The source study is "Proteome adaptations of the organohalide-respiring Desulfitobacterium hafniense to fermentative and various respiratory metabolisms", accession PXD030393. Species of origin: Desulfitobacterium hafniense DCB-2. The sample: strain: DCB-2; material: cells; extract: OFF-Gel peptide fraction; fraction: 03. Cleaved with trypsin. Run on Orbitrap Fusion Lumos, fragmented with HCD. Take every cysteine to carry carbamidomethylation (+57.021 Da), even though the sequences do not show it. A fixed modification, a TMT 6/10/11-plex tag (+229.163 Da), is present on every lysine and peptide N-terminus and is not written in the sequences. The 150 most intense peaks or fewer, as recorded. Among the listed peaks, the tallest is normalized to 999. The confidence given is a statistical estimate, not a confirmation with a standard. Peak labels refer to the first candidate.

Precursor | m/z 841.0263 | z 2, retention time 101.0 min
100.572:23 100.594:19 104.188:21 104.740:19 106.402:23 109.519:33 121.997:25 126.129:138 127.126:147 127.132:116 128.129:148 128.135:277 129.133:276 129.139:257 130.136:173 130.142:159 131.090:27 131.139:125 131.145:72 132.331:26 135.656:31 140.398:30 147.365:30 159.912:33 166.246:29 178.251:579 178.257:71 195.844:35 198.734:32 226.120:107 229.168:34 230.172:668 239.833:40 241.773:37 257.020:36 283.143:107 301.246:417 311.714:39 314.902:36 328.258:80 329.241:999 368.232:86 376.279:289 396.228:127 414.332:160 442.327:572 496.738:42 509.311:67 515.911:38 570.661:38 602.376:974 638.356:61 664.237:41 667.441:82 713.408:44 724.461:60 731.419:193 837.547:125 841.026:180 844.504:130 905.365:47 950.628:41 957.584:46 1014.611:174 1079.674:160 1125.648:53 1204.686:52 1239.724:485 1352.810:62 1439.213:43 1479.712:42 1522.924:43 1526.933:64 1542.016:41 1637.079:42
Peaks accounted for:
376.279 → y1 +K
602.376 → y3 +PE
731.419 → y4 +E
844.504 → y5 +L
957.584 → y6 +L
1014.611 → y7 +G
1239.724 → y9 +PQ
1352.810 → y10 +I
329.241 → b1 +V
442.327 → b2 +I
667.441 → b4 +PQ
724.461 → b5 +G
837.547 → b6 +L
950.628 → b7 +L
1079.674 → b8 +E
713.408 → y4-H2O
1125.648 → y8-NH3
301.246 → a1
414.332 → a2
841.026 → precursor^2+
226.120 → internal PQ
283.143 → internal PQG
396.228 → internal IPQG
509.311 → internal PQGLL
638.356 → internal PQGLLE
230.172 → intact tag
126.129 → tag reporter
127.126 → tag reporter
127.132 → tag reporter
128.129 → tag reporter
128.135 → tag reporter
129.133 → tag reporter
129.139 → tag reporter
130.136 → tag reporter
130.142 → tag reporter
131.139 → tag reporter
131.145 → tag reporter
Top candidate: VIPQGLLEPEK
Reliability: 99%
Competing matches: n/a
Formula: C72[13C]8H135N15[15N]2O21
Theoretical neutral mass: 1680.0228 Da
Intensity explained: 80%
Cleavages seen: 8 of 10
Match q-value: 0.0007
Protein: Carboxyl-terminal protease (Dhaf_4427, B8FVN0)
Species: Desulfitobacterium hafniense
Precursor neutral mass: 1680.038 Da
Residues the ladder does not order: P3-Q4, P9-E10